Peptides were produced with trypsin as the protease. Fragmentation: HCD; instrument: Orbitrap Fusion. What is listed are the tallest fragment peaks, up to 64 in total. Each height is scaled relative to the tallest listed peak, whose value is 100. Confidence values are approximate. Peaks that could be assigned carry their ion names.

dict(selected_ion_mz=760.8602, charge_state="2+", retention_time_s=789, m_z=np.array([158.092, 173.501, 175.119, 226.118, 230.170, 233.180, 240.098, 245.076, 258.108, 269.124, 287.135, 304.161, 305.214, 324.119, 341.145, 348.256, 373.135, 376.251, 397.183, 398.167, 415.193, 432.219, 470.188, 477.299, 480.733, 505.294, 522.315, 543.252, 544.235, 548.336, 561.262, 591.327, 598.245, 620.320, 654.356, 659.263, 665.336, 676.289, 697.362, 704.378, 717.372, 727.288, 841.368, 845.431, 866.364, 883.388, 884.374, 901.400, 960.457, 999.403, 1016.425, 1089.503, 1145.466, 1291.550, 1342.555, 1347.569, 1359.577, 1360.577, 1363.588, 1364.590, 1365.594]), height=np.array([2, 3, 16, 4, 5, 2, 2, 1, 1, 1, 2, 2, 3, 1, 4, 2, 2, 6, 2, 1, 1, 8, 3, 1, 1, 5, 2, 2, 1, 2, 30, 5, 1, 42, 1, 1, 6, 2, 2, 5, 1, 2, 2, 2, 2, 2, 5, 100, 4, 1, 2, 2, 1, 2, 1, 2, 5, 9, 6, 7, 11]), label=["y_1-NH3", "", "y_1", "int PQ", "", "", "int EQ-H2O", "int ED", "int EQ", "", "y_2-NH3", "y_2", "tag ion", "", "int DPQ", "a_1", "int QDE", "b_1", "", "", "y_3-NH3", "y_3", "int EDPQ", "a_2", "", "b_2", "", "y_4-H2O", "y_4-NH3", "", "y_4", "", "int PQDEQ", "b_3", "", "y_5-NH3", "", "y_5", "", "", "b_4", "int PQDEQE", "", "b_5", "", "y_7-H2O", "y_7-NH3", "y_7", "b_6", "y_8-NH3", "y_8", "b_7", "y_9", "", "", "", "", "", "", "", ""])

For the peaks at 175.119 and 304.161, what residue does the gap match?
The step is 129.042; glutamate (E) has residue mass 129.043 and matches it.

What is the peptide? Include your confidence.
[TMTpro]-AEDPQDEQER
ID confidence: 0.99